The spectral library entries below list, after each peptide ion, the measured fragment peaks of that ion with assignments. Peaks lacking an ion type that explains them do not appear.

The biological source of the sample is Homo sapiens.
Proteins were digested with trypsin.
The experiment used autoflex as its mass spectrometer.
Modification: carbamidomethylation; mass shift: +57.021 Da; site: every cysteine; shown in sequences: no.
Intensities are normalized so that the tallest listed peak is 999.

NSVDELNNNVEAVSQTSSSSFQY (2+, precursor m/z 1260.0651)
293.1104 98 (y2-NH3);
301.1517 107 (b3);
544.2313 392 (y4);
545.2187 167 (b5);
640.2855 89 (b6-H2O);
658.2947 275 (b6);
718.2970 218 (y6);
755.3169 97 (b7-NH3);
772.3338 148 (b7);
805.3368 194 (y7);
906.3698 163 (y8);
1000.4238 196 (b9);
1034.4351 270 (y9);
1099.4972 292 (b10);
1121.4730 999 (y10);
1220.5469 132 (y11);
1228.5472 174 (b11);
1291.5751 165 (y12);
1398.6454 237 (b13);
1399.6553 346 (b13 isotope)
Assignment confidence: secure, 99%

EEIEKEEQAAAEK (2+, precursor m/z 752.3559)
258.1459 204 (y2-H2O);
276.1549 304 (y2);
347.1900 221 (y3);
371.1690 204 (b6-NH3++);
566.7693 219 (y10++);
617.3331 262 (y6);
679.3060 283 (b12++);
743.3605 219 (parent-H2O++);
743.8574 999 (parent-NH3++);
758.3482 185 (b6);
869.3754 247 (b7-H2O);
875.4048 707 (y8);
1211.5575 185 (b11-NH3);
1245.6260 254 (y11)
Assignment confidence: secure, 99%

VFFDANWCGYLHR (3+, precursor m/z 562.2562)
219.1458 167 (a2);
410.1707 69 (FFD internal);
425.2610 72 (y3);
448.1807 80 (FDAN internal);
509.2395 97 (b4);
544.7304 85 (y8-NH3++);
553.2508 84 (y8++);
588.7690 159 (y9++);
637.7690 78 (y10-NH3++);
645.3406 888 (y5);
646.2756 76 (y10++);
711.3083 339 (y11-NH3++);
719.8138 532 (y11++);
784.3478 77 (y12-H2O++);
784.8339 120 (y12-NH3++);
793.3499 278 (y12++);
805.3758 999 (y6);
991.4597 387 (y7);
1105.4910 156 (y8)
Assignment confidence: secure, 99%

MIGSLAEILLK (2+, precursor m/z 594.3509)
217.1358 220 (a2);
314.1708 30 (LAE internal);
484.2517 27 (b5-H2O);
486.3607 130 (y4);
585.3416 34 (parent-H2O++);
615.4116 59 (y5);
669.4157 31 (y6-NH3);
686.4432 98 (y6);
799.5254 129 (y7);
886.5555 144 (y8);
925.5659 33 (y9-H2O);
943.5788 999 (y9);
1056.6663 137 (y10)
Assignment confidence: secure, 99%